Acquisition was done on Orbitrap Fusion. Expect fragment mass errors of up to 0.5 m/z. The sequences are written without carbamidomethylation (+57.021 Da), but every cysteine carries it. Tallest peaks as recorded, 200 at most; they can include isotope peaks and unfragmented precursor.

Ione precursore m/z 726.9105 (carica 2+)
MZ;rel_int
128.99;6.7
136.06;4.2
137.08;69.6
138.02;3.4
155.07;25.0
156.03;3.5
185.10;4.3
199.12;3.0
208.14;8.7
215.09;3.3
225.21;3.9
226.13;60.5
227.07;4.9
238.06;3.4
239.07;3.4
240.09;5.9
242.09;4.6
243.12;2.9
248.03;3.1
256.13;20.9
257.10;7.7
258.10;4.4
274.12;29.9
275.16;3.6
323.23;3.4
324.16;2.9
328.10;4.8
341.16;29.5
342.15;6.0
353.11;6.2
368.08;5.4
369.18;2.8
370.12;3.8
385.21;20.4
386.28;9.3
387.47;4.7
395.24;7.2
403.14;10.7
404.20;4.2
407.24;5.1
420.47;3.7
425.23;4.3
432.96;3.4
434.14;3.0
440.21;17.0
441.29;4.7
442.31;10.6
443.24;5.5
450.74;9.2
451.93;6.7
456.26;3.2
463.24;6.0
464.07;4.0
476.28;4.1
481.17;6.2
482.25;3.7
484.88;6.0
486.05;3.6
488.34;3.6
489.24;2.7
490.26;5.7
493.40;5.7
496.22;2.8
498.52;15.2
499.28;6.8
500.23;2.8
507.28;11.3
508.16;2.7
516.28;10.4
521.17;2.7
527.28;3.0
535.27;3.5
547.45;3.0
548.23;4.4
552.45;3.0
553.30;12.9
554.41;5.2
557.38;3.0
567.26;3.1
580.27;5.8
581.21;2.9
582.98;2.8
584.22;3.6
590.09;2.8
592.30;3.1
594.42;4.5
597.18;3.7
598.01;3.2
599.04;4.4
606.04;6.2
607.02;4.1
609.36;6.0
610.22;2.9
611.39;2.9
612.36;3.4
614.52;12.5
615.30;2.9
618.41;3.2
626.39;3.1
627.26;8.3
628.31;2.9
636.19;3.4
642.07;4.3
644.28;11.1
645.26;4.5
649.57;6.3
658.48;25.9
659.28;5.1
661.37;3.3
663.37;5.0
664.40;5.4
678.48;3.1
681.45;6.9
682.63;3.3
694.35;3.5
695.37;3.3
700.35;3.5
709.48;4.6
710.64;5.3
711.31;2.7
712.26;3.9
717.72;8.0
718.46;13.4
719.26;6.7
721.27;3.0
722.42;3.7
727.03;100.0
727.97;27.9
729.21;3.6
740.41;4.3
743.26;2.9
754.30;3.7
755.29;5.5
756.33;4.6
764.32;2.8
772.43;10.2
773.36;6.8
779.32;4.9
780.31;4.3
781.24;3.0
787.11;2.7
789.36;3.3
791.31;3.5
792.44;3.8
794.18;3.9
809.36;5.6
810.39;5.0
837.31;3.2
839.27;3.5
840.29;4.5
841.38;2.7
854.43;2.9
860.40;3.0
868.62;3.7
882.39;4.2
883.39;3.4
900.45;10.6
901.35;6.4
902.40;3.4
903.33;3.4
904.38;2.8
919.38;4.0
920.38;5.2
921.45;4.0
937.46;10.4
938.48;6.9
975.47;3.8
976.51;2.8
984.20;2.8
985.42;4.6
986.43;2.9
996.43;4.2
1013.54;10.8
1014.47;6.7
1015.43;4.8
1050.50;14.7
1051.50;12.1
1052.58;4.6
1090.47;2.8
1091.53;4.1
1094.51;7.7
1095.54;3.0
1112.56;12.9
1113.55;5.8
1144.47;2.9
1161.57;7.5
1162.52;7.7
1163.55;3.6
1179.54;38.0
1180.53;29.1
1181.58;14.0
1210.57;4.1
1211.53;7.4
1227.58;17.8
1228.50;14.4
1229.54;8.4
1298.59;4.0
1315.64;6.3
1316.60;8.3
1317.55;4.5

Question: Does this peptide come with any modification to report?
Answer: Yes. Mods: a heavy SILAC label on K2 and a heavy SILAC label on K12.

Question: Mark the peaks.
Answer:
155.07,y1
226.13,y2
341.16,y3
440.21,y4
553.30,y5
681.45,y6
809.36,y7
937.46,y8
1050.50,y9
1179.54,y10
1315.64,y11
658.48,y11^2
274.12,b2
403.14,b3
516.28,b4
644.28,b5
772.43,b6
900.45,b7
1013.54,b8
1112.56,b9
1227.58,b10
137.08,y1-H2O
208.14,y2-H2O
535.27,y5-H2O
663.37,y6-H2O
1161.57,y10-H2O
256.13,b2-H2O
385.21,b3-H2O
626.39,b5-H2O
627.26,b5-NH3
755.29,b6-NH3
882.39,b7-H2O
1094.51,b9-H2O
1210.57,b10-NH3
717.72,precursor-H2O^2
404.20,b3 M+1
441.29,y4 M+1
554.41,y5 M+1
628.31,b5-NH3 M+1
645.26,b5 M+1
682.63,y6 M+1
901.35,b7 M+1
938.48,y8 M+1
1014.47,b8 M+1
1051.50,y9 M+1
1113.55,b9 M+1
1180.53,y10 M+1
1228.50,b10 M+1

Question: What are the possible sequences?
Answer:
1. HK[+8.0142]ELQQQLVDAK[+8.0142] [99%]

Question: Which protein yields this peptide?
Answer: Gamma-taxilin (TXLNG, Q9NUQ3), residues 296 to 307.

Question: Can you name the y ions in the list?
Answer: y1, y2, y3, y4, y5, y6, y7, y8, y9, y10 and y11.

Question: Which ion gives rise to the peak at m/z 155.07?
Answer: The ion at m/z 155.07 is y1, corresponding to the last residue (K), charge 1+.

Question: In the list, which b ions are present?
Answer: b2, b3, b4, b5, b6, b7, b8, b9 and b10.